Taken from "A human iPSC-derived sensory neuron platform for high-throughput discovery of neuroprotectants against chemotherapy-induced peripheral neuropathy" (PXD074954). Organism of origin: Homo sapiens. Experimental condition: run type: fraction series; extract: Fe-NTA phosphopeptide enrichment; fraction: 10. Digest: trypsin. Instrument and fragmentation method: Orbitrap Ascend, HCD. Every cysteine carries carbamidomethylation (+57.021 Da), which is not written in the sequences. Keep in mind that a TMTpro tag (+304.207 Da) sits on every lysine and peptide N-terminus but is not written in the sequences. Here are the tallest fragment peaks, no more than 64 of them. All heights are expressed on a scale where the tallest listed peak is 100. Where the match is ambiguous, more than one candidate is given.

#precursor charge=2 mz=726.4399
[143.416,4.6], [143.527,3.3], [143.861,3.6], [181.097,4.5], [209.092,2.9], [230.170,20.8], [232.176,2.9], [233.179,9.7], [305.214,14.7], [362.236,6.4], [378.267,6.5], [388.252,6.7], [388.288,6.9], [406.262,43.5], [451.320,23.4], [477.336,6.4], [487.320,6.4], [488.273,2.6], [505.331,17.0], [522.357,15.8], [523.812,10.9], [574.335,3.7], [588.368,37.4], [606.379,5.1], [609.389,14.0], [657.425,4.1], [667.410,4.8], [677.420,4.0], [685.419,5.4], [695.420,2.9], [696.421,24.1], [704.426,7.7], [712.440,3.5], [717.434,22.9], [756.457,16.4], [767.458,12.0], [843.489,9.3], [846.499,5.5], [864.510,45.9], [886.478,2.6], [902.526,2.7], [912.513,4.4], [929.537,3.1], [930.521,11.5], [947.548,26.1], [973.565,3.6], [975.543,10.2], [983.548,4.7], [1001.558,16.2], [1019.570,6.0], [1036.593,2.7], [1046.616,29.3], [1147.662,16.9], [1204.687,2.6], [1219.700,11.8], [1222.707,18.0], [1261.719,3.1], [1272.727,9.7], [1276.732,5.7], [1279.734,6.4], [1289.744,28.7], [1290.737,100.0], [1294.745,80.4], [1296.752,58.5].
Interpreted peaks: 451.320 = y1+ | 522.357 = y2+ | 609.389 = y3+ | 696.421 = y4+ | 767.458 = y5+ | 864.510 = y6+ | 947.548 = y7+ | 1046.616 = y8+ | 523.812 = y8++ | 406.262 = b1+ | 505.331 = b2+ | 588.368 = b3+ | 685.419 = b4+ | 756.457 = b5+ | 843.489 = b6+ | 930.521 = b7+ | 1001.558 = b8+ | 846.499 = y6-H2O+ | 929.537 = y7-H2O+ | 487.320 = b2-H2O+ | 667.410 = b4-H2O+ | 912.513 = b7-H2O+ | 983.548 = b8-H2O+ | 378.267 = a1+ | 477.336 = a2+ | 657.425 = a4+ | 902.526 = a7+ | 973.565 = a8+ | 717.434 = precursor-H2O++ | 181.097 = int T[Dehydrated]P | 305.214 = cleaved tag
Possible peptides:
1. TVT[Dehydrated]PASSAK, probable
Mods: dehydration on T3 | Molecular formula: C52[13C]14H112N12[15N]4O19 | Explained intensity: 50% | Bonds covered: 8 of 8 | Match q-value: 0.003 | Protein's organism: Homo sapiens | Order taken from the database: none